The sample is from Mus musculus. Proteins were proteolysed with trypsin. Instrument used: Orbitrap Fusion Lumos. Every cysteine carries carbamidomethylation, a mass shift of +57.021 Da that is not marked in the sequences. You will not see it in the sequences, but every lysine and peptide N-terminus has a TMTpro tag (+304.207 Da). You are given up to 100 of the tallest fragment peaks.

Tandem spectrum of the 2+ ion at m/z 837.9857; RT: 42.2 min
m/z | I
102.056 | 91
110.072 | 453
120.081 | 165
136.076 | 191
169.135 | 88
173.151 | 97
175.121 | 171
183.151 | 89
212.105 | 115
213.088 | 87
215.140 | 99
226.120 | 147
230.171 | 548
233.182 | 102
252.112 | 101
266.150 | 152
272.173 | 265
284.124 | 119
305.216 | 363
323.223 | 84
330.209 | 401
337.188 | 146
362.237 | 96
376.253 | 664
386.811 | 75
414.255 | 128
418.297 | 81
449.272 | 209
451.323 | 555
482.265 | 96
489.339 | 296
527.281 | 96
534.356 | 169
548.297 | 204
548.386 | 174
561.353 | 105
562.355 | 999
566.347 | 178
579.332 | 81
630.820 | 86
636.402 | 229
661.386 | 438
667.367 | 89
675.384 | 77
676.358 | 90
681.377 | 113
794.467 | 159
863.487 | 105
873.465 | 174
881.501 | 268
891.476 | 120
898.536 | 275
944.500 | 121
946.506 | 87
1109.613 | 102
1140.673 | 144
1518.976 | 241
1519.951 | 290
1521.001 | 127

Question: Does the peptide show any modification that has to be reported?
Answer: Modifications to report: none.

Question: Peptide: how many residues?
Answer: The peptide is 10 residues long.

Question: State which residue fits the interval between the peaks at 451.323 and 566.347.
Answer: The interval measures 115.024 and matches aspartate (D), residue mass 115.027.

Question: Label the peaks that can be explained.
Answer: 451.323 [y1 +K], 566.347 [y2 +D], 681.377 [y3 +D], 376.253 [b1 +A], 489.339 [b2 +I], 636.402 [b3 +F], 794.467 [b5 +SA], 881.501 [b6 +S], 1109.613 [b8 +ID], 863.487 [b6-H2O], 120.081 [imm(F)], 305.216 [intact tag]

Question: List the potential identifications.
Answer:
- AIFSASIDDK (confidence 0.99)

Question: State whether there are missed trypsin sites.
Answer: It has none.

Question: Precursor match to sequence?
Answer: Calc. m/z 837.9815, error +5.0 ppm.

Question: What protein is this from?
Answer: Very low-density lipoprotein receptor (Vldlr, P98156), residues 492 to 501.